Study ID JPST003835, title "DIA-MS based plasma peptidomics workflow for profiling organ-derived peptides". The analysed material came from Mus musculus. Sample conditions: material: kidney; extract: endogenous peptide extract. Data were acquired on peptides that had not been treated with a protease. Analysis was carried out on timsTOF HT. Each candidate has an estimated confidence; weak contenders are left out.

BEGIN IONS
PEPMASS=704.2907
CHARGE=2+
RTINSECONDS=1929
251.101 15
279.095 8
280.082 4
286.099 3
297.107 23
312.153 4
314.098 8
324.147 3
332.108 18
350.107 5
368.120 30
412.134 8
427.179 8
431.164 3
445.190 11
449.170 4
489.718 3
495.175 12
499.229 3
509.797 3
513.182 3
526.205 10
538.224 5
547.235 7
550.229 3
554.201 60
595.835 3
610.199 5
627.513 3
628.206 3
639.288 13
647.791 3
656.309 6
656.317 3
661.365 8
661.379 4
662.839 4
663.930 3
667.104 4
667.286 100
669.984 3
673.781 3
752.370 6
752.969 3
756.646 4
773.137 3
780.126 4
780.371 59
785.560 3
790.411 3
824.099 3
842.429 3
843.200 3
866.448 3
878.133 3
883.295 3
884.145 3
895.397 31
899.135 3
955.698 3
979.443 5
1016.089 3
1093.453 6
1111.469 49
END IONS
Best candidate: DDHWIIDTDYD, 99%
Chemical formula: C62H82N14O24; Error: +3.0 ppm; Matched intensity: 75%; Backbone bonds with an ion: 7 of 10; Source protein: Retinol-binding protein 4 (Rbp4, Q00724); Protein positions: 120-130; Neutral mass: 1406.567 Da; Residues the ladder does not order: D1-H3, Y10-D11
Explained peaks:
ion	m/z
y2	297.107
y3	412.134
y4	513.182
y5	628.206
b3	368.120
b4	554.201
b5	667.286
b6	780.371
b7	895.397
b9	1111.469
y2-H2O	279.095
y4-H2O	495.175
y5-H2O	610.199
b3-H2O	350.107
b8-H2O²⁺	489.718
b9-H2O	1093.453
b9-H2O²⁺	547.235
a4	526.205
a5	639.288
a6	752.370
int DTD-H2O	314.098
int HW	324.147
int DTD	332.108
int IDTD	445.190